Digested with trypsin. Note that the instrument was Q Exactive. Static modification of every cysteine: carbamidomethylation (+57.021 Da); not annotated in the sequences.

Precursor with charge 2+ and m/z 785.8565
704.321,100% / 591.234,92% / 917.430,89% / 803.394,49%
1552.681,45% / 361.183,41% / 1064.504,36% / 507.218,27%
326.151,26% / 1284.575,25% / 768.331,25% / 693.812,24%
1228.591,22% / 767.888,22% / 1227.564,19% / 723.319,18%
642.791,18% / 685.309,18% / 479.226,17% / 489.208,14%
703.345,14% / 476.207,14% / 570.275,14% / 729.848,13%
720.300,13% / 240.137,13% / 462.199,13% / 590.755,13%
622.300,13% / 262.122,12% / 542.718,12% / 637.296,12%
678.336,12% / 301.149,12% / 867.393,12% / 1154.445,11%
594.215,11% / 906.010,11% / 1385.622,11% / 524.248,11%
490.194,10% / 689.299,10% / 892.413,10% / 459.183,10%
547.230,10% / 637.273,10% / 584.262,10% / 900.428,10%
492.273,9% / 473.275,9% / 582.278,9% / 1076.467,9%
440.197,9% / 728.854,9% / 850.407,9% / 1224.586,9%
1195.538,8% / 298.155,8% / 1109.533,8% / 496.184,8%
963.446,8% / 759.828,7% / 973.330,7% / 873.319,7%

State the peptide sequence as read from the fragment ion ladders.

Precursor m/z = 785.8565, charge = 2+, neutral mass = 1569.698 Da.

We read the y series from the C-terminus, starting from water plus a proton (19.018):
y? 361.183: +342.165 = a gap that may be R + W (this step gives no order)
y? 476.207: +115.024 = D
y? 591.234: +115.027 = tentatively D
y? 704.321: +113.087 = L/I
y? 803.394: +99.073 = V
y? 917.430: +114.036 = N
y? 1064.504: +147.074 = F
y? 1227.564: +163.060 = Y
y? 1284.575: +57.011 = G
y? 1385.622: +101.047 = T
Subtract the last y ion from the whole peptide (MH+): 185.08 = a gap that may be A + N, or G + Q (this step gives no order)

With a proton (1.007) as the starting point, the b ladder from the N-terminus reads:
b? 507.218: +506.211 = residues left unassigned
b? 768.331: +261.113 = a gap that may be F + N (this step gives no order)
b? 867.393: +99.062 = V

The steps fix [185.08]TGYFNVL[115.027]D[342.165], where a mass stands for residues that they leave open. L stands for leucine or isoleucine, which have the same mass.

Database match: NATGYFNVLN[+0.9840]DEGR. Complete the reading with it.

- NA: calculated 185.080, observed 185.08
- N[+0.9840]: calculated 115.027, observed 115.027
- EGR: calculated 342.165, observed 342.165
Its calculated mass is 1569.706 Da, and the precursor gives 1569.698.

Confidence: 99%
Fragment annotation:
m/z 326.15: b4-H2O
m/z 361.18: y3
m/z 459.18: y4-NH3
m/z 476.21: y4
m/z 479.23: a5
m/z 489.21: b5-H2O
m/z 490.19: b5-NH3
m/z 507.22: b5
m/z 524.25: y9-NH3++
m/z 591.23: y5
m/z 637.27: b6-NH3
m/z 642.79: y11++
m/z 704.32: y6
m/z 768.33: b7
m/z 803.39: y7
m/z 867.39: b8
m/z 917.43: y8
m/z 963.45: b9-NH3
m/z 1064.50: y9
m/z 1227.56: y10
m/z 1284.58: y11
m/z 1385.62: y12